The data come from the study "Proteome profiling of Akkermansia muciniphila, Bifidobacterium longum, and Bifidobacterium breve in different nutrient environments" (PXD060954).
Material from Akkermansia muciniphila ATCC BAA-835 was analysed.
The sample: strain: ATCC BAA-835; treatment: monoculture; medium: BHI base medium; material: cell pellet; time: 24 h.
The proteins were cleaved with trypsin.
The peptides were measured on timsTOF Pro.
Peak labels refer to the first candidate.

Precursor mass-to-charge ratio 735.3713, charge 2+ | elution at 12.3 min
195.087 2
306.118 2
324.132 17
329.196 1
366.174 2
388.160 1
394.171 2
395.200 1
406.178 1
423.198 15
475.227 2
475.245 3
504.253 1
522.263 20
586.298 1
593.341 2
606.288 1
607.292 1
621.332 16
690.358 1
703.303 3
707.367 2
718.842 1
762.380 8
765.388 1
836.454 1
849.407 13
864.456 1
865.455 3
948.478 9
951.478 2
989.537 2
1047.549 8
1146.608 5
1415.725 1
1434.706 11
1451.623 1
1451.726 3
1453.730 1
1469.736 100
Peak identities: [(475.245, "y4"), (606.288, "y5"), (762.380, "y7"), (849.407, "y8"), (948.478, "y9"), (1047.549, "y10"), (1146.608, "y11"), (195.087, "b2"), (324.132, "b3"), (423.198, "b4"), (522.263, "b5"), (621.332, "b6"), (765.388, "b8"), (864.456, "b9"), (306.118, "b3-18"), (504.253, "b5-18"), (690.358, "b7-18"), (395.200, "a4"), (593.341, "a6"), (836.454, "a9"), (1469.736, "precursor"), (366.174, "int HEV")]
Sequence: GHEVVVSGVMEQAK (confidence 99%)
Mods: none | Formula: C62H104N18O21S | Monoisotopic mass: 1468.7344 Da | Mass error: -4.3 ppm | Backbone bonds with an ion: 9 of 13 | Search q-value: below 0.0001 | Source protein: Transcription termination factor Rho (rho, B2UR37) | Location: 105-118 | Species: Akkermansia muciniphila | Stretches of unproven order: G1-H2, E11-K14